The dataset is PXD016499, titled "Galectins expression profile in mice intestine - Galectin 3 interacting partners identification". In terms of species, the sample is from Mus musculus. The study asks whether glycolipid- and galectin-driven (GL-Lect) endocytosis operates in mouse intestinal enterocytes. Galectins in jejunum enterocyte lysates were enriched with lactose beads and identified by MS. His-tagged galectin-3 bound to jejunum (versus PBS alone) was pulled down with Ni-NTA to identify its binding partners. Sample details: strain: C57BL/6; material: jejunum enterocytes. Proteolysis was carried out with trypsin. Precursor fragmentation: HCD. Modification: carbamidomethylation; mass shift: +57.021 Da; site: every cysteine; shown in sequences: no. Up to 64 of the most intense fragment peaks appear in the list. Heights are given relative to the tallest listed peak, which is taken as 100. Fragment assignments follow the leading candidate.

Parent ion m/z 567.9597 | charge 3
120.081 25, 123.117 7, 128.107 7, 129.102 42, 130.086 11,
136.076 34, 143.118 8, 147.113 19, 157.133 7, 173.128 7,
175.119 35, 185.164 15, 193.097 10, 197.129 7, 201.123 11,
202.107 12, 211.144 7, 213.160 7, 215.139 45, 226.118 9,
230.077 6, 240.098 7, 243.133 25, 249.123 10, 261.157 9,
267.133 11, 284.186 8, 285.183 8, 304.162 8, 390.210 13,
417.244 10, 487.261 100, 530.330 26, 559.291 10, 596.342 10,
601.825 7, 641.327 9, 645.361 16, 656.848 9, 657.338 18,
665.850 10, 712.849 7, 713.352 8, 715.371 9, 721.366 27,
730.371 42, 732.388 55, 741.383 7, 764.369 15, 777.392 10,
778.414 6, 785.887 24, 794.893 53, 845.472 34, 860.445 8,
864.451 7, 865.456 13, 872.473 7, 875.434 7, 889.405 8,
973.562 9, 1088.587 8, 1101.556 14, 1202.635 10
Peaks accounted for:
m/z 175.119: y1 +R
m/z 304.162: y2 +E
m/z 417.244: y3 +I
m/z 530.330: y4 +L
m/z 645.361: y5 +D
m/z 732.388: y6 +S
m/z 845.472: y7 +I
m/z 973.562: y8 +K
m/z 1088.587: y9 +D
m/z 1202.635: y10 +N
m/z 601.825: y10^2
m/z 665.850: y11^2 +Q
m/z 730.371: y12^2 +E
m/z 794.893: y13^2 +E
m/z 243.133: b2 +IE
m/z 656.848: y11-18^2
m/z 657.338: y11-17^2
m/z 721.366: y12-18^2
m/z 785.887: y13-18^2
m/z 215.139: a2
m/z 173.128: int IS-28
m/z 201.123: int IS
m/z 230.077: int ND
Best candidate: IEEQNDKISDLIER
Est. probability: 99%
Chemical formula: C71H120N20O28 | Explained intensity: 48% | Protein: FK506-binding protein 15 (Fkbp15, Q6P9Q6) | Position in protein: 586-599 | Species: Mus musculus | Stretches of unproven order: none